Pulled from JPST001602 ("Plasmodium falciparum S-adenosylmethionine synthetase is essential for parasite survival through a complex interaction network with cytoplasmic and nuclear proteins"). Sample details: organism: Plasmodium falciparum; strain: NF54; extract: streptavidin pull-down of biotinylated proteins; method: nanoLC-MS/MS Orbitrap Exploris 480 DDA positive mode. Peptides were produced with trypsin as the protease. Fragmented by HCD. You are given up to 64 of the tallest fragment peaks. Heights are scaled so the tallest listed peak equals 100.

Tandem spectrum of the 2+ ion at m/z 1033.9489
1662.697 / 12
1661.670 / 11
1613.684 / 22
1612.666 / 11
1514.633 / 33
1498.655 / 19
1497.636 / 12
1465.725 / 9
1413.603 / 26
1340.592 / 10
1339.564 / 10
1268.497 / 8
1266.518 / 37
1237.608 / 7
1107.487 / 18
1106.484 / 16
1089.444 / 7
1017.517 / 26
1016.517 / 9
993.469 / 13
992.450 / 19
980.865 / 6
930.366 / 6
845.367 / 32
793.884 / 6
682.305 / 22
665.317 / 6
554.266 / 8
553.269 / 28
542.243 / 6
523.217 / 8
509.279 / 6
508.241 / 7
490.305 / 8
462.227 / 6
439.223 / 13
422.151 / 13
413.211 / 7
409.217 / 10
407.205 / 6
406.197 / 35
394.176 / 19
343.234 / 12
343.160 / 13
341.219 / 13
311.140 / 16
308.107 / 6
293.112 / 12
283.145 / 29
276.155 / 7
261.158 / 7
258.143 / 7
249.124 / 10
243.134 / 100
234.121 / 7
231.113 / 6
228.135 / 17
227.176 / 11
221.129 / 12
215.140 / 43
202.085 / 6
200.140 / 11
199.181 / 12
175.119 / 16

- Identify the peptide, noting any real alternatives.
  LEYFTFC[Carbamidomethyl]NFYENYEK
Estimated probability: 0.99

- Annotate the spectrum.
  y2 (276.155); y3 (439.223); y5 (682.305); y6 (845.367); y7 (992.450); y8 (1106.484); y9 (1266.518); y10 (1413.603); y12 (1661.670); b2 (243.134); b3 (406.197); b4 (553.269); b11 (1514.633); y2-H2O (258.143); y8-NH3 (1089.444); a2 (215.140); int(FT-CO) (221.129); int(FT-H2O) (231.113); int(FT) (249.124); int(YF-CO) (283.145); int(EY) (293.112); int(FC[Carbamidomethyl]) (308.107); int(YF) (311.140); int(FC[Carbamidomethyl]N) (422.151); y8 13C (1107.487)

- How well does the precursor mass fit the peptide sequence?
  Using the theoretical m/z of 1033.9457, one obtains an error of +3.1 ppm.

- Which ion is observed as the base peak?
  m/z 243.134 is due to b2, that is, the first 2 residues (LE), charge 1+.

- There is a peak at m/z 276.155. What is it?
  At m/z 276.155: y2, corresponding to the last 2 residues (EK), charge 1+.